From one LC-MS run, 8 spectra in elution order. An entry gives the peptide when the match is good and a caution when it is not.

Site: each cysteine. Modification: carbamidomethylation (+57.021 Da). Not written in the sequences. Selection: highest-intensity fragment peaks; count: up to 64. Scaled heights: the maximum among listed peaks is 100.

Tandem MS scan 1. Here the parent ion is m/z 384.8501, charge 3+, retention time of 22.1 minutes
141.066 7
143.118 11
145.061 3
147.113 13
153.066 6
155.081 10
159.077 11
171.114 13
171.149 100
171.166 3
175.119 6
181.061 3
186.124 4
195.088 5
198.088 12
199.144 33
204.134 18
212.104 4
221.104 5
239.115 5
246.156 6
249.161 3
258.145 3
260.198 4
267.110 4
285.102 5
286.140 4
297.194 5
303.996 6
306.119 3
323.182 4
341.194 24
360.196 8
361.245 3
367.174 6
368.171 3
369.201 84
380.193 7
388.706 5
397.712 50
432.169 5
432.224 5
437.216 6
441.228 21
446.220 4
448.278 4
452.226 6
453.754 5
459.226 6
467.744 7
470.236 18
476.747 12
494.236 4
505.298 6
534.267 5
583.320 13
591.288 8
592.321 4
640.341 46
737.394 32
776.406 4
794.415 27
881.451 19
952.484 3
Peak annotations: y1 +K (147.113), y2 +L (260.198), y3 +T (361.245), y4 +S (448.278), y5 +G (505.298), b2 +M[Oxidation]H (285.102), b3 +F (432.169), b2-CH4SO (221.104), b3-CH4SO (368.171)
Peptide call: M[Oxidation]HFESGSTLK
Estimated confidence: highly likely, 90%
Likely also present: VVASGPGLEHGK (3+), giving b2 (199.144), y2 (204.134), y3 (341.194), y4 (470.236), y5 (583.320), y6 (640.341), y7 (737.394), y8 (794.415), y9 (881.451), y10 (952.484)

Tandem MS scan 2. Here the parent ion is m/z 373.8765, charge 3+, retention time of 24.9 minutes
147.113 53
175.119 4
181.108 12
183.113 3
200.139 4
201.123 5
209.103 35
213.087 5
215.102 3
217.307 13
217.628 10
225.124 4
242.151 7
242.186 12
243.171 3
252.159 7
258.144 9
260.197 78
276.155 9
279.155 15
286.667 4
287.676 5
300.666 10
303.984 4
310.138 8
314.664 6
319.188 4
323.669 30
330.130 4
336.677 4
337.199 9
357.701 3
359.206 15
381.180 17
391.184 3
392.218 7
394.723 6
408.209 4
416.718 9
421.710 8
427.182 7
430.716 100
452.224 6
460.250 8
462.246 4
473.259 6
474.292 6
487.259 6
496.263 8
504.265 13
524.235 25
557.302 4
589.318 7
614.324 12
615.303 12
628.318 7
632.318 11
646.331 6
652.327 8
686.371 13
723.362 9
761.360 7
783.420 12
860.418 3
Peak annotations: y1 +K (147.113), y2 +L (260.197), y4 +VD (474.292), y5 +D (589.318), y6 +P (686.371), y7 +P (783.420), y7++ (392.218), b2 +HA (209.103), b3 +K (337.199), b4++ +P (217.628), b6 +PD (646.331), b6++ (323.669), b8 +VD (860.418), b8++ (430.716), b9++ +L (487.259), y2-H2O (242.186), y2-NH3 (243.171), b3-H2O (319.188), b6-H2O (628.318), b6-H2O++ (314.664), b8-H2O++ (421.710), a2 (181.108), internal-AK (200.139), internal-PD (213.087), internal-DV (215.102), internal-PPD (310.138), internal-DVD (330.130), internal-PDVD (427.182), internal-PPDVD (524.235)
Peptide call: HAKPPDVDLK
Estimated confidence: almost certain, 99%

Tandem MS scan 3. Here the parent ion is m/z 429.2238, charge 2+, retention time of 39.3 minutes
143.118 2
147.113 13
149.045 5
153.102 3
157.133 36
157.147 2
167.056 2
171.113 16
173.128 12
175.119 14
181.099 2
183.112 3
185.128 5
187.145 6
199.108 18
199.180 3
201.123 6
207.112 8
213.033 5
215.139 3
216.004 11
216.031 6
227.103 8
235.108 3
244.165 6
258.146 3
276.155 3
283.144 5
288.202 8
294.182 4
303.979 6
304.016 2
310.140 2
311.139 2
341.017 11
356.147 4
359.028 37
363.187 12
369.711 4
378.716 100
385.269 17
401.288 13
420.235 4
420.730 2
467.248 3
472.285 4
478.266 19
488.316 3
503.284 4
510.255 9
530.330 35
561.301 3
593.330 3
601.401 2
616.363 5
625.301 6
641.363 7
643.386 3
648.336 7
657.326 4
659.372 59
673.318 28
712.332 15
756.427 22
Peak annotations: y1 +K (147.113), y2 +E (276.155), y3 +S (363.187), y4 +F (510.255), y5 +Y (673.318), b2 +AI (185.128), y2-H2O (258.146), a2 (157.133)
Peptide call: AIYFSEK
Estimated confidence: almost certain, 98%
Likely also present: TPEELLR (2+), giving y1 (175.119), b2 (199.108), y2 (288.202), y3 (401.288), y4 (530.330), y5 (659.372), y6 (756.427)

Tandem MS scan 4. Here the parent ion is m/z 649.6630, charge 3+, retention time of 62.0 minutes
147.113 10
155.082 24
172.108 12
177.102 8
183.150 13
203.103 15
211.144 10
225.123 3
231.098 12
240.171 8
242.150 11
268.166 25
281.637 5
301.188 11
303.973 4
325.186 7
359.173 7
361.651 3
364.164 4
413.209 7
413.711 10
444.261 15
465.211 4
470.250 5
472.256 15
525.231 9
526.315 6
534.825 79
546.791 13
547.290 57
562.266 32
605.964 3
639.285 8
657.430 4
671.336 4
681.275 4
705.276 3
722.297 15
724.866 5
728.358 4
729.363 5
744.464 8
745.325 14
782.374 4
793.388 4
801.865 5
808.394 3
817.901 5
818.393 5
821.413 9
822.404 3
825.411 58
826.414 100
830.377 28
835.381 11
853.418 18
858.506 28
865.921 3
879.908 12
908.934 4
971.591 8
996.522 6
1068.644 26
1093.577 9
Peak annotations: y1 +K (147.113), y13++ (724.866), y14++ +D (782.374), y15++ +A (817.901), y16++ +A (853.418), b2 +LQ (242.150), y16-CH4SO++ (821.413), y17-NH3++ (908.934), b2-NH3 (225.123)
Peptide call: LQAADMAPSREAEM[Oxidation]VLAK
Estimated confidence: about even, 50%
Alternative assignments: LQAADM[Oxidation]APSREAEMVLAK - about even, 40%
Likely also present: GFPGLPGPSGEPGK (2+), giving y3 (301.188), b4 (359.173), b5 (472.256), y7 (671.336), y8 (728.358), y9 (825.411)

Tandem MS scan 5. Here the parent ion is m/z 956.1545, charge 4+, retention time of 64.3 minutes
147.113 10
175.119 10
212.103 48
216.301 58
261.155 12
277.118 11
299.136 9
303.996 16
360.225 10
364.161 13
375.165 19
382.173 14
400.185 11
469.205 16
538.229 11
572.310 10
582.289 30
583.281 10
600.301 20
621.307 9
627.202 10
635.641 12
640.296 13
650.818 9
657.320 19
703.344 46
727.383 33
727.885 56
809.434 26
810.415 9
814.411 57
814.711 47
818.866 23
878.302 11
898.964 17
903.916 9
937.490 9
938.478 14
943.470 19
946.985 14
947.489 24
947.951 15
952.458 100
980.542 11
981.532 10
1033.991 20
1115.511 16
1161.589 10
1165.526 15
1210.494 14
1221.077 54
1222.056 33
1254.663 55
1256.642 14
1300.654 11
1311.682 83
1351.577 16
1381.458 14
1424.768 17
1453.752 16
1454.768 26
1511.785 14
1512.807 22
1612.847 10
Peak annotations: y1 +R (175.119), y7 (809.434), y8 +Q (937.490), y11 +PEH (1300.654), y11++ (650.818), y16++ (903.916), y17++ +P (952.458), y18++ +Y (1033.991), y19++ +Y (1115.511), y21++ +PN (1221.077), b13 (1381.458)
Peptide call: DGPM[Oxidation]CMMDNQGGAPNYYPNSFSAPEHQPSALEHR
Estimated confidence: less likely, 30%
Alternative assignments: DGPMCMM[Oxidation]DNQGGAPNYYPNSFSAPEHQPSALEHR - less likely, 30%; DGPMCM[Oxidation]MDNQGGAPNYYPNSFSAPEHQPSALEHR - less likely, 30%

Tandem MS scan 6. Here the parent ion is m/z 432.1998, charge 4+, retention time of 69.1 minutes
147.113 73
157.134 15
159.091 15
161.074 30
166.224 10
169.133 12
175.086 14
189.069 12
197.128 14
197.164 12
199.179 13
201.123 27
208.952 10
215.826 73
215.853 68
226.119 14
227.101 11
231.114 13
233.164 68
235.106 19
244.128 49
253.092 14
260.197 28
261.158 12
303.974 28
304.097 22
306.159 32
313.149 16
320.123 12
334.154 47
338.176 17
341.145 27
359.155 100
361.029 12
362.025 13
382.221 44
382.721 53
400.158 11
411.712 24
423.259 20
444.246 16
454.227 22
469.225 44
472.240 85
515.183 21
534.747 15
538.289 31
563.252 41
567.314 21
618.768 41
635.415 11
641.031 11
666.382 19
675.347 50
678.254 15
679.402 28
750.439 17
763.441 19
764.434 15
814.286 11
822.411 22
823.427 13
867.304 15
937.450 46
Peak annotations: y1 +K (147.113), y2 +L (260.197), y3 +Y (423.259), y4 +D (538.289), y5 +H (675.347), y5++ (338.176), y6 +F (822.411), y6++ (411.712), y7 +D (937.450), y7++ (469.225), y7+++ (313.149), y8++ +M (534.747), y9++ +G (563.252), b2 +KD (244.128), b3 +D (359.155), b4 +L (472.240), y10-H2O++ (618.768), b2-H2O (226.119), b2-NH3 (227.101), b3-H2O (341.145), b4-H2O (454.227), a4 (444.246), internal-GM-CO (161.074), internal-GM (189.069), internal-HD (253.092), internal-GMD (304.097)
Peptide call: KDDLEGMDFHDYLK
Estimated confidence: almost certain, 99%

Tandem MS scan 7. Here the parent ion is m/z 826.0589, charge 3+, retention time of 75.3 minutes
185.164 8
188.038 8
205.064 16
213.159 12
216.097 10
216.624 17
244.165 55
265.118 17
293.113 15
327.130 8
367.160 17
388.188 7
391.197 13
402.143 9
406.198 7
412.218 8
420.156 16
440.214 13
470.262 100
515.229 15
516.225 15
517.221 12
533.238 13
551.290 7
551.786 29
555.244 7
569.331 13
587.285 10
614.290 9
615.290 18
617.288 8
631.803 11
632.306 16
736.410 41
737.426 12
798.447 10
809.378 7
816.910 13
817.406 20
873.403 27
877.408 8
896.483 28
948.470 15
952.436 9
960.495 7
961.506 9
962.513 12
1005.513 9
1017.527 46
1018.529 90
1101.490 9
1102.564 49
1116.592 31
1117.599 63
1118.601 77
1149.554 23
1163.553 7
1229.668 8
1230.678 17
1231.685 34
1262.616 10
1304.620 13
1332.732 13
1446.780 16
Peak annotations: y8 (736.410), y11 +GPD (1005.513), y12 +P (1102.564), y12++ (551.786), y13++ +C (631.803), b2 +EY (293.113), b3 +L (406.198), b8 (1101.490), y6-NH3 (551.290), b3-H2O (388.188), a2 (265.118), y13++ isotope (632.306)
Peptide call: EYLFQEQYLCPGPDPAAAHAAK
Estimated confidence: highly likely, 90%

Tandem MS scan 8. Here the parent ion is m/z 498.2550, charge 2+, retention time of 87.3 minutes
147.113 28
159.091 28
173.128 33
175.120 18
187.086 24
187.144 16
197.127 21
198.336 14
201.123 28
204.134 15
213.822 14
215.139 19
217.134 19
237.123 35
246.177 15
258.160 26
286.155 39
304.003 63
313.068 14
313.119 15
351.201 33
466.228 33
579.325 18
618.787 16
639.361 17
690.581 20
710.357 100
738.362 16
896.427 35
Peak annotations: y1 +K (147.113), y2 +G (204.134), y3 +F (351.201), y4 +D (466.228), y5 +I (579.325), y6 +M (710.357), y7 +W (896.427), b2 +VW (286.155), a2 (258.160), Imm-W (159.091)
Peptide call: VWMIDFGK
Estimated confidence: almost certain, 99%

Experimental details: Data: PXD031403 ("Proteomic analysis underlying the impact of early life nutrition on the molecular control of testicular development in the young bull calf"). Organism(s): Bos taurus. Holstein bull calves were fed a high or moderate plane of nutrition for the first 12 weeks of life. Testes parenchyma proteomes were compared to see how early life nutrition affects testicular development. Experimental condition: material: testes parenchyma. The proteins underwent trypsin digestion. Precursors were fragmented using HCD; instrument: Q Exactive.